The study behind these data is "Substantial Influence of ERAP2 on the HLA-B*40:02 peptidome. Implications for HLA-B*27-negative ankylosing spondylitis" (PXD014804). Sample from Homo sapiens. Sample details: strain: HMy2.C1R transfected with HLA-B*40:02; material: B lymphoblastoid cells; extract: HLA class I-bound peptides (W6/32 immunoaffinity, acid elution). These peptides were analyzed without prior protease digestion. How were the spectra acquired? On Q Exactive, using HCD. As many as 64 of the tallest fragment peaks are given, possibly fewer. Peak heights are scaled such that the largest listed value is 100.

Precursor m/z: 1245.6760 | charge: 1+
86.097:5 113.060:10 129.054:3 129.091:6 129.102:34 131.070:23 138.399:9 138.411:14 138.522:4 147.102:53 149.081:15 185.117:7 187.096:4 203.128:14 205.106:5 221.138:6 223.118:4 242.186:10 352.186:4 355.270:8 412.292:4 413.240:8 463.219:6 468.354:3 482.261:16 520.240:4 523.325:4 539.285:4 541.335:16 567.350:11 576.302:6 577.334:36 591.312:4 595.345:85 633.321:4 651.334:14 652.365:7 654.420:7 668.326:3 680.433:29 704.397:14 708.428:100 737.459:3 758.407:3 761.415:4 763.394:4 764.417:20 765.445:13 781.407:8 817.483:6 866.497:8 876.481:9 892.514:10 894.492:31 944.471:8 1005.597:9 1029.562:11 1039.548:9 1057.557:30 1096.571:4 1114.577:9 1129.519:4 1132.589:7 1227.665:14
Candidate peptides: {"(pyro)-QELKLIGEYGL": "99%"}
Modifications: cyclisation to pyroglutamate on the N-terminus
Elemental formula: C58H92N12O18
Calculated monoisotopic mass: 1244.6653 Da
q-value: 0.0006
Neutral mass: 1244.669 Da
Residues the ladder does not order: Q1-E2
Explained peaks:
- immonium L/I, 86.097
- LK internal, 242.186
- y_3, 352.186
- LKL internal, 355.270
- KLIG internal, 412.292
- LIGE internal, 413.240
- y_4-H2O, 463.219
- LKLI internal, 468.354
- b_4, 482.261
- y_5-H2O, 520.240
- a_5, 567.350
- b_5-H2O, 577.334
- b_5, 595.345
- y_6-H2O, 633.321
- y_6, 651.334
- a_6, 680.433
- b_6, 708.428
- a_7, 737.459
- y_7, 764.417
- b_7, 765.445
- a_8, 866.497
- b_8-H2O, 876.481
- y_8, 892.514
- b_8, 894.492
- y_9, 1005.597
- a_9, 1029.562
- b_9-H2O, 1039.548
- b_9, 1057.557
- b_10-H2O, 1096.571
- b_10, 1114.577
- precursor-H2O, 1227.665